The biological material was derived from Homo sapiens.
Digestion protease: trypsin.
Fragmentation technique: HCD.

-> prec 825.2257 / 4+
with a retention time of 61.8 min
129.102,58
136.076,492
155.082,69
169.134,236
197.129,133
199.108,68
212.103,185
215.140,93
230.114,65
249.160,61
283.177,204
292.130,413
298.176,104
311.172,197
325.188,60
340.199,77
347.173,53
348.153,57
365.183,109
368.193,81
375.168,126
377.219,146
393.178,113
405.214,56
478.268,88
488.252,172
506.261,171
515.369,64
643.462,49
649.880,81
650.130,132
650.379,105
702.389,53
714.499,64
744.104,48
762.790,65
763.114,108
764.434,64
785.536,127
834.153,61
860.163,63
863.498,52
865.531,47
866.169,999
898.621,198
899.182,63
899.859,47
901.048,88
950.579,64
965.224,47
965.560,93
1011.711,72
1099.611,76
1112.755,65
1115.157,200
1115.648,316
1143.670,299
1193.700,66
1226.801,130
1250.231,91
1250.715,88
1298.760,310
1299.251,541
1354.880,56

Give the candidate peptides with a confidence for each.
AGYITPVPGGVGPMTVAMLMKNTIIAAKKVLR (confidence 99%)

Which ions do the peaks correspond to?
515.369: y_4, 643.462: y_5, 714.499: y_6, 785.536: y_7, 898.621: y_8, 1011.711: y_9, 1112.755: y_10, 1226.801: y_11, 1354.880: y_12, 865.531: y_15 2+, 901.048: y_16 2+, 950.579: y_17 2+, 1115.157: y_20 2+, 1143.670: y_21 2+, 762.790: y_21 3+, 1250.231: y_24 2+, 1298.760: y_25 2+, 866.169: y_25 3+, 899.182: y_26 3+, 965.224: y_28 3+, 292.130: b_3, 405.214: b_4, 506.261: b_5, 702.389: b_7, 488.252: b_5-H2O, 377.219: a_4, 478.268: a_5, 155.082: internal PG, 169.134: internal PV-CO, 197.129: internal PV, 199.108: internal TP, 212.103: internal PGG, 215.140: internal IT, 298.176: internal TPV, 311.172: internal VPGG, 368.193: internal PGGVG, 136.076: imm(Y), 965.560: y_28 3+ 13C, 1299.251: y_25 2+ 13C

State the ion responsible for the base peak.
m/z 866.169 = y_25 3+; the last 25 residues (PGGVGPMTVAMLMKNTIIAAKKVLR), charge 3+.